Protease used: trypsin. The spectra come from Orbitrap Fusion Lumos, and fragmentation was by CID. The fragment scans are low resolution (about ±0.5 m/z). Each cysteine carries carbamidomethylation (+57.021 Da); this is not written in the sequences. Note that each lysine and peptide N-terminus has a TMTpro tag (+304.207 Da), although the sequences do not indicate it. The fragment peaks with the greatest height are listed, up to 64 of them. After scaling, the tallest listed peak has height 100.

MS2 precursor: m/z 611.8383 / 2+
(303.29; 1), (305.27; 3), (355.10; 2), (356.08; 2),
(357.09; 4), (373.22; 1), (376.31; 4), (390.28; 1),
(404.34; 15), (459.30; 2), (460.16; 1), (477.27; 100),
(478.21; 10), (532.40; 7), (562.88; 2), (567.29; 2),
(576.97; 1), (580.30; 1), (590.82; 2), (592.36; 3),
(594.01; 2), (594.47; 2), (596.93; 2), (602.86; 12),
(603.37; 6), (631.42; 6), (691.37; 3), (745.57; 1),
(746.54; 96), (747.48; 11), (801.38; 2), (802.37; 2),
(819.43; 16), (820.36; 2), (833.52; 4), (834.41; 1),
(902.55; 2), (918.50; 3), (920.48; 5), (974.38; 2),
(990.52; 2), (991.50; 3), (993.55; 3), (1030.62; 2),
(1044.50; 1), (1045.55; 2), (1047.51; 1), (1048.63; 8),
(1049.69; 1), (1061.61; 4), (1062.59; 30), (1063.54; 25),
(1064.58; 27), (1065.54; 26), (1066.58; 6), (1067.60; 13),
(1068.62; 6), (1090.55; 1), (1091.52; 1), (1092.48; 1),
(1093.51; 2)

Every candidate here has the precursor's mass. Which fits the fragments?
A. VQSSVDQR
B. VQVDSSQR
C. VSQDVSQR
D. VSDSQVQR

Result: B, VQVDSSQR. Matched b and y ions stand at 7 for A, 13 for B, 7 for C and 5 for D.

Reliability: confident, 99%
Labelled peaks: y3 (390.28), y4 (477.27), y5 (592.36), y6 (691.37), y7 (819.43), b1 (404.34), b2 (532.40), b3 (631.42), b4 (746.54), b5 (833.52), b6 (920.48), b7 (1048.63), y7-H2O (801.38), b7-H2O (1030.62), a1 (376.31), precursor-H2O^2+ (602.86), y4 isotope (478.21), b4 isotope (747.48), y7 isotope (820.36), b5 isotope (834.41), b7 isotope (1049.69)